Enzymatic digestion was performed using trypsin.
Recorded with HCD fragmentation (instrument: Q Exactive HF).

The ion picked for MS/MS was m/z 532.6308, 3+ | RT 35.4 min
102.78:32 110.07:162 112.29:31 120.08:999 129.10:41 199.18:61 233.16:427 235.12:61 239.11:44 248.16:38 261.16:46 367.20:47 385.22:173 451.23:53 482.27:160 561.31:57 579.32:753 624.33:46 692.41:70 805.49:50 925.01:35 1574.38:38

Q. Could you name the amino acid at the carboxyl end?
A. K (lysine).

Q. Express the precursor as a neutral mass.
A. 1594.871 Da, i.e. (m/z − 1.00728) × 3.

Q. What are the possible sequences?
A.
1) FLGGSTEVLLPPHTK, firm, 99%

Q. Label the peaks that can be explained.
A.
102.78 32 unknown
110.07 162 imm H
112.29 31 unknown
120.08 999 imm F
129.10 41 y(1)-H2O+
199.18 61 unknown
233.16 427 a(2)+
235.12 61 internal PH
239.11 44 internal HT
248.16 38 y(2)+
261.16 46 b(2)+
367.20 47 unknown
385.22 173 y(3)+
451.23 53 unknown
482.27 160 y(4)+
561.31 57 y(5)-H2O+
579.32 753 y(5)+
624.33 46 unknown
692.41 70 y(6)+
805.49 50 y(7)+
925.01 35 unknown
1574.38 38 unknown

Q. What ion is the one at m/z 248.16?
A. What appears at m/z 248.16 is y(2)+, namely the last 2 residues (TK), charge 1+.

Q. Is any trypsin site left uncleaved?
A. Zero missed sites.

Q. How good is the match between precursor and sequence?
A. Against the calculated m/z of 532.6312, the error is -0.8 ppm.